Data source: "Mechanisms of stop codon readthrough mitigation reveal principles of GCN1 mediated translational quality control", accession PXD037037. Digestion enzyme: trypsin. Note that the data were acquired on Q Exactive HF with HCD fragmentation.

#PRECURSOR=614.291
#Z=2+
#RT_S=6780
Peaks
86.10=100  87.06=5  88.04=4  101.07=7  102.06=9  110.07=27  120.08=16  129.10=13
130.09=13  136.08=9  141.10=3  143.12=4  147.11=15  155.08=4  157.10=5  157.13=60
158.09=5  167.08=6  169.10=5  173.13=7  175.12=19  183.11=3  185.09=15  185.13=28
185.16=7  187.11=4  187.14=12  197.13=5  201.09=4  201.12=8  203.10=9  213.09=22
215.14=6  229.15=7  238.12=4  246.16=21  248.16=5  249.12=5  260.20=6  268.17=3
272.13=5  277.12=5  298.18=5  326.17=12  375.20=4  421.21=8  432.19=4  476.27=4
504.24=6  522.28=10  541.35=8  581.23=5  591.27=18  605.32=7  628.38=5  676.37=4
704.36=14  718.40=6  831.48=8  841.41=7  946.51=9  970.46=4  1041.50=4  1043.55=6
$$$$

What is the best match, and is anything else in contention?
WAEHLSEEAR
Confidence: 99%

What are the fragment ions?
imm L/I 86.10
imm E 102.06
imm H 110.07
y1-NH3 158.09
y1 175.12
y2 246.16
y3 375.20
y7++ 421.21
y4 504.24
y5 591.27
y6 704.36
y7 841.41
y8 970.46
y9 1041.50

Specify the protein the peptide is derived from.
Large ribosomal subunit protein uL3 (rpl-3, P50880, Caenorhabditis elegans), residues 106 to 115.

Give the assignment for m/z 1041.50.
m/z 1041.50 = y9; the last 9 residues (AEHLSEEAR), charge 1+.

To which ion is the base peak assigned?
The annotation at m/z 86.10 is imm L/I, which stands for the immonium ion of leucine or isoleucine.

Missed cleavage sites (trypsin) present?
No.